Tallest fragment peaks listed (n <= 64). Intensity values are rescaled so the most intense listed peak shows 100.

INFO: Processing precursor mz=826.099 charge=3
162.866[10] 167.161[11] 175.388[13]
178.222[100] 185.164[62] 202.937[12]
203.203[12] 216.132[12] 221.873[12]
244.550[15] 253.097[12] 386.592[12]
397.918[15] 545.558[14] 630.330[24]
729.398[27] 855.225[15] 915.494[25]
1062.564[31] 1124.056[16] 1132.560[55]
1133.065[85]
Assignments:
630.330 y6
729.398 y7 +V
915.494 y9 +SV
1062.564 y10 +F
1132.560 y21^2+
1124.056 y21-NH3^2+
185.164 a2
216.132 internal SK
1133.065 y21^2+ isotope
Top candidate: LVGDTGWELLDSKFSVVAQAANR
How sure: about even, 60%
Observed mass: 2475.275 Da

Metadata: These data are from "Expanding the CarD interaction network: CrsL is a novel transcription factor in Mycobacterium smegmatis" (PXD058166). Sample organism: Mycolicibacterium smegmatis. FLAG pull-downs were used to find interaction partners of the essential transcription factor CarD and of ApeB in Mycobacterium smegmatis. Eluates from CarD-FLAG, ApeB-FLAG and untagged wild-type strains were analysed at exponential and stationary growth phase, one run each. Sample details: material: cells; genotype: ApeB-FLAG; treatment: anhydrotetracycline induction; dose: 10 ng/mL anhydrotetracycline; time: exponential phase (6 h); medium: Middlebrook 7H9 with 0.2% glycerol and 0.05% Tween 80; extract: anti-FLAG immunoprecipitation eluate. Digestion of the proteins employed trypsin. Spectra were acquired by HCD fragmentation; the instrument was Orbitrap Fusion Lumos.